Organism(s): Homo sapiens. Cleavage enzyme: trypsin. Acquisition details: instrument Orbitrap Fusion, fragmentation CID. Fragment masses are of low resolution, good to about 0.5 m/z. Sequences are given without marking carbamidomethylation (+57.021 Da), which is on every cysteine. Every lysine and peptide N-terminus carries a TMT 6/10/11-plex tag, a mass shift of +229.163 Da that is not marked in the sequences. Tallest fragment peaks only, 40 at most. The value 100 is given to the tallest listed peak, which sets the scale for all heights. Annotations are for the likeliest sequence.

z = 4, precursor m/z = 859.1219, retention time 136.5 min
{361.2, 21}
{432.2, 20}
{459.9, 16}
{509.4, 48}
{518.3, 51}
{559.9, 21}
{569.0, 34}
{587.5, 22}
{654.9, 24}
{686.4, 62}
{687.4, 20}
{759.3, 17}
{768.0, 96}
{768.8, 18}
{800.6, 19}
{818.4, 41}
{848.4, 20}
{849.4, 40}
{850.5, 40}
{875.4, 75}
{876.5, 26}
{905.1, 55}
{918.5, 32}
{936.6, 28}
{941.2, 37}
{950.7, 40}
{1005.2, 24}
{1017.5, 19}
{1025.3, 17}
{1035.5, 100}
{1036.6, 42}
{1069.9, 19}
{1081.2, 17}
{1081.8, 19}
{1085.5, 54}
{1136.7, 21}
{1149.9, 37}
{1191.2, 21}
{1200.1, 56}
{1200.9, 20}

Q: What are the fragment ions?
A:
ion	m/z
y9 or b7	1035.5
y14++	768.0
y8	875.4
b4	686.4
y20++ or b18++	1200.1
y9++ or b7++	518.3
y7	818.4
b13++	950.7
b5	849.4
y19++	1149.9
y16++	941.2
b6-H2O	918.5
b6	936.6
y8 isotope	876.5
y17++	1005.2
y12++	654.9
b3	587.5
b8	1136.7
b18-H2O++ or y20-H2O++	1191.2
y3	361.2
y4	432.2
b4 isotope	687.4
b7-H2O or y9-H2O	1017.5
y18++	1069.9

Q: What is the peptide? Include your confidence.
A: EDIVYSVTCEQCWPESGECGPCEASVR [0.99]

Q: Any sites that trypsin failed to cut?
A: The peptide contains none.

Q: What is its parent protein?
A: Ephrin type-A receptor 2 (EPHA2, P29317), residues 358 to 384.

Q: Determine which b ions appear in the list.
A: b3, b4, b5, b6, b8 and b13.

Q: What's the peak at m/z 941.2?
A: The ion y16++ accounts for m/z 941.2: the last 16 residues (CWPESGECGPCEASVR), charge 2+.